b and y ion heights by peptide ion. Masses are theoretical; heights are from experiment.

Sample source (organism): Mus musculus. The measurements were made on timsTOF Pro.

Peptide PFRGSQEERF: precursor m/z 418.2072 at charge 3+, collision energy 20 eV
322.19 42 y2
401.70 57 b7(2+)
451.23 50 y3
466.22 9 b8(2+)
504.75 79 y8(2+)
545.28 27 b5
578.28 100 y9(2+)
580.27 36 y4
673.34 47 b6
708.33 75 y5

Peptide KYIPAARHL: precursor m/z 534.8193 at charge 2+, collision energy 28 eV
405.25 40 b3
425.26 30 y3
496.30 18 y4
502.30 5 b4
567.34 70 y5
573.34 19 b5
664.39 100 y6
777.47 55 y7
800.48 16 b7
940.54 20 y8

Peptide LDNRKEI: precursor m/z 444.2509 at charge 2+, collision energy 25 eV
389.24 24 y3
499.26 33 b4
545.34 17 y4
627.36 61 b5
659.38 56 y5
756.40 43 b6
774.41 100 y6

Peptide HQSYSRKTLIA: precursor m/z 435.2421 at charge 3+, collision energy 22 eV
353.16 13 b3
417.27 5 y4
444.23 8 b7(2+)
476.28 15 y8(2+)
494.75 41 b8(2+)
516.22 15 b4
519.80 20 y9(2+)
545.37 9 y5
551.29 100 b9(2+)
583.83 22 y10(2+)
607.84 35 b10(2+)
701.47 8 y6
788.50 15 y7
887.45 10 b7
951.56 11 y8
988.50 14 b8
1038.59 15 y9
1101.58 10 b9

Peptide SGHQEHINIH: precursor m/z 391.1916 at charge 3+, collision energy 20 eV
338.64 75 b6(2+)
383.20 85 y3
395.19 79 b7(2+)
445.73 100 y7(2+)
452.21 51 b8(2+)
496.29 78 y4
508.75 49 b9(2+)
514.26 88 y8(2+)
539.22 76 b5
542.77 66 y9(2+)
633.35 61 y5
676.28 47 b6
762.39 48 y6
903.41 43 b8

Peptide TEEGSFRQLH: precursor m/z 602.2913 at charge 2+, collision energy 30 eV
360.14 49 b3
397.22 43 y3
553.32 28 y4
651.26 44 b6
700.39 59 y5
787.42 52 y6
807.36 21 b7
844.44 82 y7
935.42 100 b8
973.48 45 y8
1048.51 44 b9
1102.53 19 y9

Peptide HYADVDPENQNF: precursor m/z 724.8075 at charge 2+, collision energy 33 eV
301.13 25 b2
372.17 23 b3
408.19 32 y3
487.19 16 b4
522.23 22 y4
586.26 34 b5
651.27 7 y5
701.29 100 b6
748.33 27 y6
798.34 29 b7
863.35 19 y7
927.38 31 b8
1041.43 22 b9
1077.45 13 y9

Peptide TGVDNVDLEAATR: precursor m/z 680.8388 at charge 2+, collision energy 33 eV
373.17 51 b4
418.24 49 y4
487.21 70 b5
547.28 88 y5
586.28 74 b6
660.37 100 y6
701.31 43 b7
775.39 96 y7
814.39 14 b8
874.46 94 y8
988.51 77 y9
1085.51 40 b11
1103.53 48 y10

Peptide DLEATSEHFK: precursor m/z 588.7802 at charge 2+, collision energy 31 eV
358.16 59 b3
429.20 30 b4
431.24 28 y3
530.25 10 b5
560.28 26 y4
617.28 44 b6
647.31 100 y5
746.32 7 b7
748.36 90 y6
819.40 78 y7
883.38 24 b8
948.44 64 y8
1030.45 28 b9